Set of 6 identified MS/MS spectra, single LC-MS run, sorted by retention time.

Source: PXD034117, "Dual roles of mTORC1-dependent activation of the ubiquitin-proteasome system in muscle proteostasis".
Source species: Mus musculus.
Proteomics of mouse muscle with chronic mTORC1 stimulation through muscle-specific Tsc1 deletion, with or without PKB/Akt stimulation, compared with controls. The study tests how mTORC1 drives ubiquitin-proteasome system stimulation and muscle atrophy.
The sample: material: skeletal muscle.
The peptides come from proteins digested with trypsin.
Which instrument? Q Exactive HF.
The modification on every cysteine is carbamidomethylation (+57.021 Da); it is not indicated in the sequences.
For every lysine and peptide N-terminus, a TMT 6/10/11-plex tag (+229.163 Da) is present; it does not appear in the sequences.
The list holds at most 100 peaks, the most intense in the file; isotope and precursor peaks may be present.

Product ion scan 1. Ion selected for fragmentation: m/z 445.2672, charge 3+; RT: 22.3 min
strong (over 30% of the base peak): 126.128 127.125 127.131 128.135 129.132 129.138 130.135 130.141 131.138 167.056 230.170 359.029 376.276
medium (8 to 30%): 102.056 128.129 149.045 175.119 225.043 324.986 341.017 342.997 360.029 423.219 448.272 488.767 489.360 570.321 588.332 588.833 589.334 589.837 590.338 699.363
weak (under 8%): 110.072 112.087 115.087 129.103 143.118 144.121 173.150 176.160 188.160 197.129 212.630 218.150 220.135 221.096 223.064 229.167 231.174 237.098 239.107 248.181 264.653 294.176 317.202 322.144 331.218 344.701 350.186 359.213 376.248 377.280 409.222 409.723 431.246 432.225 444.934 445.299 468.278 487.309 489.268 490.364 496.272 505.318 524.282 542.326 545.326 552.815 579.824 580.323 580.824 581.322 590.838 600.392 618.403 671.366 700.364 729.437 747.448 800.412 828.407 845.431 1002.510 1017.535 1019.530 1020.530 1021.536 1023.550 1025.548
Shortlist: {"SNREEIK": "99%"}
Annotation: 127.131 reporter | 129.132 reporter | 129.138 reporter | 130.135 reporter | 127.125 reporter | 128.135 reporter | 131.138 reporter | 230.170 whole tag | 376.276 y1 | 126.128 reporter | 130.141 reporter | 128.129 reporter | 102.056 E immonium | 489.360 y2 | 570.321 b3-NH3 | 423.219 b5(2+) | 699.363 b4-NH3 | 828.407 b5-NH3 | 377.280 y1 M+1 | 431.246 b2 | 618.403 y3 | 317.202 b1 | 747.448 y4 | 294.176 b3(2+) | 231.174 whole tag M+1 | 112.087 R-NH3 immonium | 490.364 y2 M+1 | 600.392 y3-H2O | 350.186 b4-NH3(2+) | 845.431 b5 | 700.364 b4-NH3 M+1 | 729.437 y4-H2O

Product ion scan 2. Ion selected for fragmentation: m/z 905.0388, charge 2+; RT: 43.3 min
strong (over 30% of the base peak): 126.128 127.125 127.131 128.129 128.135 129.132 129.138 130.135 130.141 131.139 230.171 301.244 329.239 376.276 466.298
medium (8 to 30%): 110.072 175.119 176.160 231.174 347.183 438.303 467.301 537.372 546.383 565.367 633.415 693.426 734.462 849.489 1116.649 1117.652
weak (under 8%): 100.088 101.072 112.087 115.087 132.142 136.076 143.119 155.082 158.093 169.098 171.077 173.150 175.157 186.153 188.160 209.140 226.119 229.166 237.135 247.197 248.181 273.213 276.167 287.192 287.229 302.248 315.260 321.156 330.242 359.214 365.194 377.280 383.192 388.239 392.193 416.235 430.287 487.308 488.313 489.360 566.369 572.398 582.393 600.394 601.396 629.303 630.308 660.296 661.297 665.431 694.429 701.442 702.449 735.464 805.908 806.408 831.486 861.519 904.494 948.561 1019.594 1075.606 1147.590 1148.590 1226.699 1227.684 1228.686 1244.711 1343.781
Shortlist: {"VHVQPAVDTSGIK": "99%"}
Annotation: 230.171 whole tag | 128.135 reporter | 129.138 reporter | 129.132 reporter | 131.139 reporter | 127.125 reporter | 127.131 reporter | 466.298 b2 | 130.135 reporter | 329.239 b1 | 130.141 reporter | 126.128 reporter | 128.129 reporter | 301.244 a1 | 376.276 y1 | 1116.649 y9 | 565.367 b3 | 693.426 b4 | 734.462 y5 | 110.072 H immonium | 546.383 y3 | 438.303 a2 | 231.174 whole tag M+1 | 1117.652 y9 M+1 | 537.372 a3 | 467.301 b2 M+1 | 849.489 y6 | 633.415 y4 | 209.140 int(HV-CO) | 1227.684 y10-NH3 | 237.135 int(HV) | 665.431 a4 | 330.242 b1 M+1 | 302.248 a1 M+1 | 735.464 y5 M+1 | 489.360 y2 | 694.429 b4 M+1 | 566.369 b3 M+1 | 377.280 y1 M+1 | 948.561 y7 | 365.194 int(HVQ) | 1075.606 b8 | 383.192 int(PAVD) | 1019.594 y8 | 1226.699 y10-H2O | 831.486 y6-H2O | 169.098 int(PA) | 1228.686 y10-NH3 M+1 | 1244.711 y10 | 861.519 b6 | 132.142 reporter M+1 | 101.072 Q immonium | 1343.781 y11 | 226.119 int(QP)

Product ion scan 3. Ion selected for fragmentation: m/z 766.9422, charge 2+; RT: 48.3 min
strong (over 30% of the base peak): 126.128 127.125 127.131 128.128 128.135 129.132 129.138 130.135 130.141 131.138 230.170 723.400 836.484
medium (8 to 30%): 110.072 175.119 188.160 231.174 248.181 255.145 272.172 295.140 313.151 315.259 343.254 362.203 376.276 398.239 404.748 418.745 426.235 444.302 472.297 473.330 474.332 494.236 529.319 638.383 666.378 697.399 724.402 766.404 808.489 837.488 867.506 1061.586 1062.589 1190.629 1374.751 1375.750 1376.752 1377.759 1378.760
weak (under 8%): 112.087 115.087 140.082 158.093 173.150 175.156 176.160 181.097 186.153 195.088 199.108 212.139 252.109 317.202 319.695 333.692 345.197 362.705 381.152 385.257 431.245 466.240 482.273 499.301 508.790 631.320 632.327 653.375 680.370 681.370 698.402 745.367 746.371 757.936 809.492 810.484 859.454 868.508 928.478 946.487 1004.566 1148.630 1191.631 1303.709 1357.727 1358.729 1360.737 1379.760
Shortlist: {"LEGHGLPTNLPR": "99%"}
Annotation: 230.170 whole tag | 127.125 reporter | 129.132 reporter | 128.135 reporter | 131.138 reporter | 129.138 reporter | 130.135 reporter | 127.131 reporter | 126.128 reporter | 128.128 reporter | 130.141 reporter | 723.400 b5 | 836.484 b6 | 255.145 y2-NH3 | 472.297 b2 | 697.399 y6 | 343.254 b1 | 315.259 a1 | 1061.586 y10 | 313.151 int(PTN) | 175.119 y1 | 867.506 y8 | 272.172 y2 | 808.489 a6 | 529.319 b3 | 666.378 b4 | 638.383 a4 | 110.072 H immonium | 426.235 int(LPTN) | 1190.629 y11 | 418.745 b6(2+) | 837.488 b6 M+1 | 444.302 a2 | 1062.589 y10 M+1 | 724.402 b5 M+1 | 295.140 int(PTN-H2O) | 231.174 whole tag M+1 | 1004.566 y9 | 158.093 y1-NH3 | 680.370 y6-NH3 | 1191.631 y11 M+1 | 698.402 y6 M+1 | 868.508 y8 M+1 | 385.257 y3 | 1148.630 b9 | 810.484 y7 | 809.492 a6 M+1 | 112.087 R-NH3 immonium | 482.273 y4-NH3 | 195.088 int(GH) | 499.301 y4 | 252.109 int(GHG) | 508.790 b8-H2O(2+) | 381.152 int(EGHG) | 181.097 int(PT-H2O) | 757.936 p-H2O(2+) | 199.108 int(PT) | 681.370 y6-NH3 M+1

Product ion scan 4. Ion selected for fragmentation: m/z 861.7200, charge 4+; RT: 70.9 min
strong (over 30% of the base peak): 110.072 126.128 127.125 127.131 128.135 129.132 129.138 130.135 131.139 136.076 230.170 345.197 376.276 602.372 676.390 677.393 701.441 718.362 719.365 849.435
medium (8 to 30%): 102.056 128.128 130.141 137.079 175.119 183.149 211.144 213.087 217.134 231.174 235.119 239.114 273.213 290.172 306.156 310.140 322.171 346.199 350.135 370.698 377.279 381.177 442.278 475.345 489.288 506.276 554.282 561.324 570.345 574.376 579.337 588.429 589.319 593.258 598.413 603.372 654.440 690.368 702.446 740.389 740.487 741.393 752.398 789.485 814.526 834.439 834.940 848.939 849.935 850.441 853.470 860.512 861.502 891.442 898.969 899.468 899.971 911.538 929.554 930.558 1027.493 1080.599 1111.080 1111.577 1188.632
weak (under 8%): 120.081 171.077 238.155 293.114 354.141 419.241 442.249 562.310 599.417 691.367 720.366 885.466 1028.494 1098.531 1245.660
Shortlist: {"DPFEPPDAPDKPIVEDVTSNSM[Oxidation]LVK": "90%"}
Annotation: 718.362 b4 | 230.170 whole tag | 345.197 b1 | 376.276 y1 | 127.125 reporter | 128.135 reporter | 129.132 reporter | 129.138 reporter | 131.139 reporter | 126.128 reporter | 127.131 reporter | 130.135 reporter | 719.365 b4 M+1 | 128.128 reporter | 130.141 reporter | 589.319 b3 | 310.140 int(PPD) | 475.345 y2 | 690.368 a4 | 1027.493 b7 | 588.429 y3 | 381.177 int(PPDA) | 834.940 b11(2+) M+1 | 561.324 a3 | 102.056 E immonium | 377.279 y1 M+1 | 1111.577 b16(2+) M+1 | 834.439 b11(2+) | 346.199 b1 M+1 | 231.174 whole tag M+1 | 1111.080 b16(2+) | 570.345 int(PDK) | 593.258 int(PPDAPD) | 554.282 int(PIVED) | 120.081 F immonium | 720.366 b4 M+2 | 442.249 b2 | 1098.531 b8 | 1028.494 b7 M+1 | 691.367 a4 M+1
Another precursor seems to contribute: TTGIVLDSGDGVTHNVPIYEGYALPHAIM[Oxidation]R (4+), giving 175.119 y1 | 489.288 b3 | 506.276 y4 | 602.372 b4 | 701.441 b5 | 740.389 y6 | 814.526 b6 | 853.470 y7 | 929.554 b7 | 1188.632 b10 | 1245.660 b11

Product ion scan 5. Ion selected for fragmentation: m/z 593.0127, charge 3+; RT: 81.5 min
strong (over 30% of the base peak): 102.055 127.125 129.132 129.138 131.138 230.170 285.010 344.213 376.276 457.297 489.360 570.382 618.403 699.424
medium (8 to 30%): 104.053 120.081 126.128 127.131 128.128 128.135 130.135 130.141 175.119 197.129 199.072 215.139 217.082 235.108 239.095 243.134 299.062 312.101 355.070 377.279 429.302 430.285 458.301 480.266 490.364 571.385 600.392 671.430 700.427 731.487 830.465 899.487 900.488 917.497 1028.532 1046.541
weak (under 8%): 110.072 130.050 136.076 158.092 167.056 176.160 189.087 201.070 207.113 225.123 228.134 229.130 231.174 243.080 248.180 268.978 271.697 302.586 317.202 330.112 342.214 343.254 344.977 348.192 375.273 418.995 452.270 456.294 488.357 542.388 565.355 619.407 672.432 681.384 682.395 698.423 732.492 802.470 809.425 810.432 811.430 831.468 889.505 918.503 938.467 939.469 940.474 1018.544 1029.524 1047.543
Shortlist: {"NLIEMSELEIK": "99%"}
Annotation: 376.276 y1 | 699.424 b4 | 489.360 y2 | 457.297 b2 | 570.382 b3 | 618.403 y3 | 230.170 whole tag | 129.138 reporter | 129.132 reporter | 344.213 b1 | 102.055 E immonium | 127.125 reporter | 131.138 reporter | 130.135 reporter | 104.053 M immonium | 130.141 reporter | 128.135 reporter | 700.427 b4 M+1 | 830.465 b5 | 126.128 reporter | 128.128 reporter | 899.487 b6-H2O | 127.131 reporter | 429.302 a2 | 1046.541 b7 | 731.487 y4 | 917.497 b6 | 377.279 y1 M+1 | 215.139 int(IE-CO) | 600.392 y3-H2O | 571.385 b3 M+1 | 490.364 y2 M+1 | 458.301 b2 M+1 | 217.082 int(SE) | 199.072 int(SE-H2O) | 671.430 a4 | 1028.532 b7-H2O | 243.134 int(IE) | 900.488 b6-H2O M+1 | 619.407 y3 M+1 | 831.468 b5 M+1 | 1047.543 b7 M+1 | 1018.544 a7 | 542.388 a3 | 732.492 y4 M+1 | 889.505 a6 | 918.503 b6 M+1 | 682.395 b4-NH3 | 189.087 int(SE-CO) | 231.174 whole tag M+1 | 802.470 a5 | 225.123 int(IE-H2O) | 672.432 a4 M+1

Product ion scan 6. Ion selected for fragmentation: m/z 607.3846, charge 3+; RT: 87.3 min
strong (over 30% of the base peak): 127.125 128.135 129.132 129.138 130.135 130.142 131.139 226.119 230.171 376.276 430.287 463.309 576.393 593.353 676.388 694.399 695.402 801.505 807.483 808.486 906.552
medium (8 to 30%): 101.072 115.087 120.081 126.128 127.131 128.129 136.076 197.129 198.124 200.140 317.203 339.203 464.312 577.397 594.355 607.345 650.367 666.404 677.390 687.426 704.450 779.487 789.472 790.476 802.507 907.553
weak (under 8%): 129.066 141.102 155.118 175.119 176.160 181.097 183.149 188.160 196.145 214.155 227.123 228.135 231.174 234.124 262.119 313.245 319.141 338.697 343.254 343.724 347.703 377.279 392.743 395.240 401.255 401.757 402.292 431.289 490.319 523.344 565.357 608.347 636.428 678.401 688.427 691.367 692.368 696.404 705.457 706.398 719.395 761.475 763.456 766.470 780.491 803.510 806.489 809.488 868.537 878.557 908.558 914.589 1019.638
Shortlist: {"SLYTLVLPQISK": "99%"}
Annotation: 694.399 b4 | 463.309 y2 | 807.483 b5 | 576.393 y3 | 230.171 whole tag | 226.119 int(PQ) | 676.388 b4-H2O | 801.505 y5 | 129.138 reporter | 376.276 y1 | 593.353 b3 | 131.139 reporter | 128.135 reporter | 129.132 reporter | 695.402 b4 M+1 | 130.142 reporter | 808.486 b5 M+1 | 130.135 reporter | 906.552 b6 | 127.125 reporter | 430.287 b2 | 789.472 b5-H2O | 128.129 reporter | 127.131 reporter | 779.487 a5 | 687.426 y4-NH3 | 577.397 y3 M+1 | 126.128 reporter | 198.124 int(PQ-CO) | 704.450 y4 | 464.312 y2 M+1 | 317.203 b1 | 677.390 b4-H2O M+1 | 666.404 a4 | 802.507 y5 M+1 | 790.476 b5-H2O M+1 | 136.076 Y immonium | 907.553 b6 M+1 | 594.355 b3 M+1 | 101.072 Q immonium | 339.203 int(LPQ) | 343.724 y4-H2O(2+) | 401.255 y5(2+) | 809.488 b5 M+2 | 878.557 a6 | 402.292 a2 | 565.357 a3 | 392.743 y5-NH3(2+) | 780.491 a5 M+1 | 705.457 y4 M+1 | 227.123 int(PQ) M+1 | 696.404 b4 M+2 | 377.279 y1 M+1 | 688.427 y4-NH3 M+1 | 231.174 whole tag M+1 | 431.289 b2 M+1 | 1019.638 b7 | 401.757 y5(2+) M+1 | 914.589 y6 | 908.558 b6 M+2 | 803.510 y5 M+2